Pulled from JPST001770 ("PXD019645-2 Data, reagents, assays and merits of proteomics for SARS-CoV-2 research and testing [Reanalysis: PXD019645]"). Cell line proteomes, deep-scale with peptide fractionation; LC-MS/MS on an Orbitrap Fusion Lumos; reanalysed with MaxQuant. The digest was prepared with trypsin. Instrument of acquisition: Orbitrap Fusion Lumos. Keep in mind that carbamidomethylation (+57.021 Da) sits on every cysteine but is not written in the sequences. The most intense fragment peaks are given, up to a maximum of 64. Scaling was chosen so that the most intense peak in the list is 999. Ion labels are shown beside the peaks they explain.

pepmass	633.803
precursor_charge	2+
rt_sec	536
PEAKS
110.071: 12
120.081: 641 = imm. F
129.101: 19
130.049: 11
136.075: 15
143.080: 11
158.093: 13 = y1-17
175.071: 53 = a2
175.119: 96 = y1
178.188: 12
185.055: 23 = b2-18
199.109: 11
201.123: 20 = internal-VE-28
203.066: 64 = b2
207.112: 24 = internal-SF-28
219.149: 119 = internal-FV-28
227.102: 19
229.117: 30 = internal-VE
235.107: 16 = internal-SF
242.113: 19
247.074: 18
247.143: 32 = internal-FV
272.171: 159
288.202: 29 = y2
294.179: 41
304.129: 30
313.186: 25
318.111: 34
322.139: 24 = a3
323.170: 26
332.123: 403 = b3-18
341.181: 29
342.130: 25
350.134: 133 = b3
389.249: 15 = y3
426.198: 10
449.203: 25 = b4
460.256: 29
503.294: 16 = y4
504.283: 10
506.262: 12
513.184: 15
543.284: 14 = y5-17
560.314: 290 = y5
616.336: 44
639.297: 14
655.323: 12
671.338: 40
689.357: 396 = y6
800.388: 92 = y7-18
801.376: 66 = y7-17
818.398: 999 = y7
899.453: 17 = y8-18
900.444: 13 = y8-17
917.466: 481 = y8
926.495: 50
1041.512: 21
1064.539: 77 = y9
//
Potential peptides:
- DSFVEEGNTLR (99%)
Modifications: none
Molecular formula: C53H83N15O21
Monoisotopic mass: 1265.5888 Da
Matched intensity: 85%
Bonds covered: 9 of 10
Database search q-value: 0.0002
Observed mass: 1265.591 Da
Order not fixed by the main ion series: D1-S2